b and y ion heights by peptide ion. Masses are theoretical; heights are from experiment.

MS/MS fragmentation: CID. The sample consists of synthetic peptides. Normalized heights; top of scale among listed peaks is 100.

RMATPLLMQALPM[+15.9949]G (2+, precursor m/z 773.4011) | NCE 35
223.075 | 1% [y2]; 288.149 | 1% [b2]; 320.127 | 50% [y3]; 359.186 | 2% [b3]; 392.231 | 1% [b7^2+]; 433.212 | 6% [y4];
457.751 | 1% [b8^2+]; 460.234 | 7% [b4]; 504.249 | 4% [y5]; 557.286 | 10% [b5]; 557.299 | 10% [b10^2+]; 632.307 | 9% [y6];
662.367 | 7% [b12^2+]; 670.370 | 11% [b6]; 735.885 | 21% [b13^2+]; 763.348 | 4% [y7]; 783.455 | 10% [b7]; 876.432 | 2% [y8];
914.495 | 15% [b8]; 989.516 | 1% [y9]; 1042.554 | 7% [b9]; 1086.569 | 7% [y10]; 1113.591 | 13% [b10]; 1187.616 | 1% [y11];
1226.675 | 100% [b11]; 1258.653 | 1% [y12]

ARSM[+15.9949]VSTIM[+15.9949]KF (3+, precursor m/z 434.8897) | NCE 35
158.092 | 1% [b3^2+]; 166.086 | 6% [y1]; 221.112 | 1% [y3^2+]; 228.146 | 1% [b2]; 231.610 | 4% [b4^2+]; 277.654 | 7% [y4^2+];
281.144 | 37% [b5^2+]; 294.181 | 5% [y2]; 324.660 | 100% [b6^2+]; 328.178 | 14% [y5^2+]; 371.694 | 13% [y6^2+]; 375.184 | 18% [b7^2+];
421.228 | 3% [y7^2+]; 431.726 | 1% [b8^2+]; 441.217 | 15% [y3]; 462.213 | 17% [b4]; 494.746 | 1% [y8^2+]; 505.244 | 7% [b9^2+];
538.262 | 1% [y9^2+]; 554.301 | 23% [y4]; 561.281 | 27% [b5]; 569.291 | 13% [b10^2+]; 616.312 | 1% [y10^2+]; 648.313 | 6% [b6];
655.348 | 56% [y5]; 742.380 | 12% [y6]; 749.361 | 3% [b7]; 841.449 | 1% [y7]; 862.445 | 1% [b8]; 988.484 | 1% [y8];
1009.481 | 1% [b9]

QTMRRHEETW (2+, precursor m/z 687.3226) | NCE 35
205.097 | 5% [y1]; 230.114 | 4% [b2]; 306.145 | 8% [y2]; 337.182 | 1% [b5^2+]; 405.711 | 16% [b6^2+]; 435.187 | 2% [y3];
470.233 | 36% [b7^2+]; 507.249 | 7% [y7^2+]; 517.255 | 18% [b4]; 534.754 | 69% [b8^2+]; 564.230 | 1% [y4]; 572.769 | 12% [y8^2+];
585.278 | 100% [b9^2+]; 623.293 | 3% [y9^2+]; 673.356 | 16% [b5]; 701.289 | 15% [y5]; 857.390 | 10% [y6]; 939.458 | 1% [b7];
1013.491 | 2% [y7]; 1144.532 | 1% [y8]

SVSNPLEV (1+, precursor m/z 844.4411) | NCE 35
247.129 | 1% [y2]; 274.140 | 1% [b3]; 360.213 | 1% [y3]; 457.266 | 63% [y4]; 485.235 | 2% [b5]; 571.309 | 11% [y5];
598.320 | 21% [b6]; 658.341 | 15% [y6]; 727.362 | 100% [b7]; 757.409 | 1% [y7]

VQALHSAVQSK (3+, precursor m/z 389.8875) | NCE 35
117.576 | 1% [y2^2+]; 147.113 | 1% [y1]; 181.605 | 1% [y3^2+]; 228.134 | 14% [b2]; 231.140 | 1% [y4^2+]; 234.145 | 1% [y2];
266.658 | 1% [y5^2+]; 275.161 | 3% [b5^2+]; 299.171 | 2% [b3]; 310.174 | 1% [y6^2+]; 318.677 | 1% [b6^2+]; 354.195 | 1% [b7^2+];
362.203 | 1% [y3]; 378.704 | 21% [y7^2+]; 403.730 | 1% [b8^2+]; 412.255 | 1% [b4]; 435.246 | 5% [y8^2+]; 467.759 | 1% [b9^2+];
470.764 | 100% [y9^2+]; 511.275 | 1% [b10^2+]; 532.309 | 1% [y5]; 534.793 | 14% [y10^2+]; 549.314 | 1% [b5]; 619.341 | 4% [y6];
636.346 | 1% [b6]; 707.383 | 1% [b7]; 756.400 | 1% [y7]; 806.452 | 1% [b8]; 869.484 | 1% [y8]

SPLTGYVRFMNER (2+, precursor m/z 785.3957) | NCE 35
298.176 | 11% [b3]; 304.162 | 5% [y2]; 399.224 | 9% [b4]; 418.204 | 9% [y3]; 456.245 | 6% [b5]; 476.245 | 4% [y7^2+];
511.277 | 4% [b9^2+]; 549.245 | 20% [y4]; 557.777 | 7% [y8^2+]; 586.287 | 14% [y9^2+]; 619.309 | 13% [b6]; 633.819 | 4% [b11^2+];
636.811 | 23% [y10^2+]; 693.353 | 24% [y11^2+]; 696.313 | 52% [y5]; 698.340 | 8% [b12^2+]; 718.377 | 9% [b7]; 741.880 | 21% [y12^2+];
852.414 | 7% [y6]; 874.478 | 34% [b8]; 951.483 | 5% [y7]; 1021.547 | 11% [b9]; 1114.546 | 2% [y8]; 1152.587 | 17% [b10];
1171.568 | 6% [y9]; 1266.630 | 15% [b11]; 1272.615 | 6% [y10]; 1385.699 | 1% [y11]; 1395.673 | 100% [b12]; 1482.752 | 1% [y12]

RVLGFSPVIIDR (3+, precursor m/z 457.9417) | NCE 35
175.119 | 2% [y1]; 185.134 | 1% [b3^2+]; 202.119 | 1% [y3^2+]; 256.177 | 1% [b2]; 258.661 | 10% [y4^2+]; 287.179 | 1% [b5^2+];
290.146 | 6% [y2]; 308.195 | 2% [y5^2+]; 330.695 | 14% [b6^2+]; 356.721 | 100% [y6^2+]; 369.261 | 2% [b3]; 379.221 | 15% [b7^2+];
400.237 | 10% [y7^2+]; 403.230 | 25% [y3]; 426.282 | 2% [b4]; 428.756 | 39% [b8^2+]; 485.298 | 22% [b9^2+]; 502.282 | 1% [y9^2+];
516.314 | 35% [y4]; 541.840 | 6% [b10^2+]; 558.824 | 2% [y10^2+]; 573.351 | 10% [b5]; 599.353 | 1% [b11^2+]; 615.382 | 9% [y5];
660.383 | 32% [b6]; 712.435 | 11% [y6]; 757.436 | 1% [b7]; 799.467 | 1% [y7]; 856.504 | 8% [b8]; 969.588 | 1% [b9]

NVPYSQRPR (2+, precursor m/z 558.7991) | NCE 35
175.119 | 2% [y1]; 214.119 | 2% [b2]; 272.172 | 6% [y2]; 311.171 | 1% [b3]; 322.185 | 1% [y5^2+]; 403.717 | 1% [y6^2+];
423.217 | 5% [b7^2+]; 428.273 | 2% [y3]; 452.243 | 100% [y7^2+]; 471.743 | 1% [b8^2+]; 474.235 | 1% [b4]; 501.778 | 5% [y8^2+];
561.267 | 1% [b5]; 643.363 | 3% [y5]; 689.325 | 1% [b6]; 806.427 | 2% [y6]; 845.426 | 6% [b7]; 903.480 | 23% [y7];
942.479 | 2% [b8]; 1002.548 | 1% [y8]